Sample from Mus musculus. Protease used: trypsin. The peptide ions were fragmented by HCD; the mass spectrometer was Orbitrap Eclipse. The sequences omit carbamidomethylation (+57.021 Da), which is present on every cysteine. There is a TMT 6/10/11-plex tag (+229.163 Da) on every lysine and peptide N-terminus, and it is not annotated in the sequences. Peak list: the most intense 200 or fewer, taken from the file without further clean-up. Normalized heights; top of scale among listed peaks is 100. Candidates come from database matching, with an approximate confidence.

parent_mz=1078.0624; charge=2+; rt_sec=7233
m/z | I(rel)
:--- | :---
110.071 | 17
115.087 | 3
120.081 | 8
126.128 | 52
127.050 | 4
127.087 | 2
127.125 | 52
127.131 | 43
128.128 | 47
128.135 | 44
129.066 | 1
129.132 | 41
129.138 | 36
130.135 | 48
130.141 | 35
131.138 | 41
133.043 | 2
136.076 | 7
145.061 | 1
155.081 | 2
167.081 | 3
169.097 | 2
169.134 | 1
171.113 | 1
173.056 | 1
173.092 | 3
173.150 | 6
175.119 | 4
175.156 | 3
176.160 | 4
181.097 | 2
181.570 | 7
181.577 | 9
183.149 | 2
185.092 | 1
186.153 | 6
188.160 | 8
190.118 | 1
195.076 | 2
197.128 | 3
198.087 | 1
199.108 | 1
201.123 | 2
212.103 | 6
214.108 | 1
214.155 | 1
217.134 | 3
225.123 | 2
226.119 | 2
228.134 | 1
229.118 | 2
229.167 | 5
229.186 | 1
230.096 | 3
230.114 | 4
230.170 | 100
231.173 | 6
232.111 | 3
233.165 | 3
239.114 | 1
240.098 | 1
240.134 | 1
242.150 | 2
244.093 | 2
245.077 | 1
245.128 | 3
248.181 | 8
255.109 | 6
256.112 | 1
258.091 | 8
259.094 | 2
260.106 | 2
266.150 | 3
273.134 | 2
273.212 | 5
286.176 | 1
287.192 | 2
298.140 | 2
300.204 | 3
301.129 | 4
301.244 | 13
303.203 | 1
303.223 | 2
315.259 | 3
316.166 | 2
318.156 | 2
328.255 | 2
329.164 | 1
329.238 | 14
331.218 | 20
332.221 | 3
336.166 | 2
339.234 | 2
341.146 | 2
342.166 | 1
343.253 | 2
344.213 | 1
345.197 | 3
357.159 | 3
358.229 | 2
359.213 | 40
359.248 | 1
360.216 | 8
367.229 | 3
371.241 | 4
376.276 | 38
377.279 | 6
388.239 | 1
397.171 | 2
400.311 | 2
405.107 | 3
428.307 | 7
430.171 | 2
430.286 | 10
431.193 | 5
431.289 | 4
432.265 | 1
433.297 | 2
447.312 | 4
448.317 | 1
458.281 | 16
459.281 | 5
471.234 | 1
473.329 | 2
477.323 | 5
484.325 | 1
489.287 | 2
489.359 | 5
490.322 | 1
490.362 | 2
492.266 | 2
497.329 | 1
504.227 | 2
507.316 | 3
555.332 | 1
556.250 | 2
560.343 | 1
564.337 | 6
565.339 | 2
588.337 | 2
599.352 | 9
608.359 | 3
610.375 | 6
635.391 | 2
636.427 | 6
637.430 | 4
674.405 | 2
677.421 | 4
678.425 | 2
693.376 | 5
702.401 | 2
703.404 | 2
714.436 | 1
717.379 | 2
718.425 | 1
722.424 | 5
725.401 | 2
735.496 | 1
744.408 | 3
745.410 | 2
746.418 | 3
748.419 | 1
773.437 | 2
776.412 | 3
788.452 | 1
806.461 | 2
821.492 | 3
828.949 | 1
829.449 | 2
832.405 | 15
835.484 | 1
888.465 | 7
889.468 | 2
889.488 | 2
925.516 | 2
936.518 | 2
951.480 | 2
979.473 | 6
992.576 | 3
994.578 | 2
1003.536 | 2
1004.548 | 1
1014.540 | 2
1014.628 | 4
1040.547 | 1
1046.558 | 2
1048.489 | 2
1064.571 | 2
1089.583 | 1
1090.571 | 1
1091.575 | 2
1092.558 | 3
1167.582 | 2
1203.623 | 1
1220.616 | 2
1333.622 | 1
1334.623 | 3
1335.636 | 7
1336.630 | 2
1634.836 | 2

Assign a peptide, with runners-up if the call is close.
EVPFADLSNM[+15.9949]EIGMK, firm, 99%

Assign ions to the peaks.
intact tag (230.17); reporter ion (126.13); reporter ion (127.13); reporter ion (130.14); reporter ion (128.13); reporter ion (128.14); reporter ion (127.13); reporter ion (131.14); reporter ion (129.13); b(1) (359.21); y(1) (376.28); reporter ion (129.14); reporter ion (130.14); a(1) (331.22); b(2) (458.28); a(2) (430.29); b(1) isotope (360.22); F immonium (120.08); b(6) (888.47); intact tag isotope (231.17); y(1) isotope (377.28); y(3) (564.34); int PFAD (431.19); b(2) isotope (459.28); a(2) isotope (431.29); y(4) (677.42); y(2) (507.32); a(1) isotope (332.22); b(4) (702.40); y(3) isotope (565.34); b(6) isotope (889.47); y(4) isotope (678.43); b(4) isotope (703.40); int PFA (316.17); a(4) (674.41); y(8)-64 isotope (1091.58); b(5) (773.44); y(7)-64 (1003.54); y(5) (806.46); y(8)-64 (1090.57); b(3) (555.33); y(5)-18 (788.45); y(1)-17 (359.25); y(7)-64 isotope (1004.55)
Apparently also in the isolation window: VVCEDFLQDVSASTK/2 at m/z 1078.57, with b(2) (428.31); y(2) (477.32); b(3) (588.34); y(4) (635.39); b(4) (717.38); y(5) (722.42); y(6) (821.49); b(5) (832.41); y(7) (936.52); b(6) (979.47); y(8) (1064.57); b(7) (1092.56); b(8) (1220.62); b(9) (1335.64)